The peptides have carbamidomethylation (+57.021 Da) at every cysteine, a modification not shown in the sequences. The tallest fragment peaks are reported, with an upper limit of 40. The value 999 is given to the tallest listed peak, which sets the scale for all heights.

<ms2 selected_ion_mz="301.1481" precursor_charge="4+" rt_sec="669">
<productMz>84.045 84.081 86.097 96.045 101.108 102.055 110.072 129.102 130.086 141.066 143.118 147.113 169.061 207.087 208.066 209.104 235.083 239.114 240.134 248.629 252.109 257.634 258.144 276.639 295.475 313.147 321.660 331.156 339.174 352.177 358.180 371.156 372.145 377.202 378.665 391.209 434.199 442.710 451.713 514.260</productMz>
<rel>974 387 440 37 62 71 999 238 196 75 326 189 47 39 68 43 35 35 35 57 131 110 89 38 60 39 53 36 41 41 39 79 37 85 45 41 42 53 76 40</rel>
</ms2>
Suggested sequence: EGLHNHHTEK (confidence 99%)
Modified residues: none
Precursor mass error: -0.2 ppm
Bonds covered: 6 of 9
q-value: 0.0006
Neutral mass: 1200.563 Da
Specificity: one end was not made by the enzyme
Peak labels:
84.045  immonium E-H2O
84.081  immonium K-NH3
86.097  immonium L/I
101.108  immonium K
102.055  a1
110.072  immonium H
129.102  y1-H2O
130.086  y1-NH3
147.113  y1
169.061  b2-H2O
239.114  int. HT
248.629  y4-H2O++
252.109  int. HN
257.634  y4++
258.144  y2-H2O
339.174  y8+++
358.180  y9+++
377.202  y3
442.710  y7-H2O++
451.713  y7++
514.260  y4

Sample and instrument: organism=Homo sapiens. Sample details: strain: HEK293T; material: cell lysate; genotype: overexpression of Flag-tagged CAD; treatment: HSV-1 infection. Enzyme used for proteolysis: trypsin. Fragmentation was carried out by HCD, with Q Exactive as the instrument.